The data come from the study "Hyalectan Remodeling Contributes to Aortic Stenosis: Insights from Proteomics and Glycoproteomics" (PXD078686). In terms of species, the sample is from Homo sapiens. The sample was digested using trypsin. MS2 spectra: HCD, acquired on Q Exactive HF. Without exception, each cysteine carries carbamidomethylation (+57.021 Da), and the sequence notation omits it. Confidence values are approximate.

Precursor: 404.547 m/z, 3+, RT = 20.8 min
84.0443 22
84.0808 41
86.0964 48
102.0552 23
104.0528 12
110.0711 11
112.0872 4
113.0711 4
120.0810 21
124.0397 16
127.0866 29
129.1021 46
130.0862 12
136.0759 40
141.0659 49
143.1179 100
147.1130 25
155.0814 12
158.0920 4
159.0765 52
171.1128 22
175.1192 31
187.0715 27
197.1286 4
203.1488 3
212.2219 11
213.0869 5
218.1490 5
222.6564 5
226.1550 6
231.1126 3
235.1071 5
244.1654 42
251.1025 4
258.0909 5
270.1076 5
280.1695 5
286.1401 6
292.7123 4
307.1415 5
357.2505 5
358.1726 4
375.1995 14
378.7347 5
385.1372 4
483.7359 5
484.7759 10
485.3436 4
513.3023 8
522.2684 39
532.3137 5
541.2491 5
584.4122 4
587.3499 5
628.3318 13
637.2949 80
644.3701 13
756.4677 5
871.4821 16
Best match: GEGPDGDVKLPK (confidence 0.99)
Calculated mass: 1210.6194 Da
Share of listed intensity explained: 40%
Precursor neutral mass: 1210.619 Da
Residues the ladder does not order: G1-E2, G6-D7
Ions assigned:
159.0765 → a2
86.0964 → imm(L/I)
129.1021 → y1-H2O
244.1654 → y2
84.0808 → imm(K-NH3)
187.0715 → b2
147.1130 → y1
102.0552 → imm(E)
84.0443 → imm(E-H2O)
871.4821 → y8
130.0862 → y1-NH3
484.7759 → y9 2+
226.1550 → y2-H2O
270.1076 → int. GPD
378.7347 → y7 2+
357.2505 → y3
756.4677 → y7
292.7123 → y5 2+
385.1372 → int. PDGD
584.4122 → y5
485.3436 → y4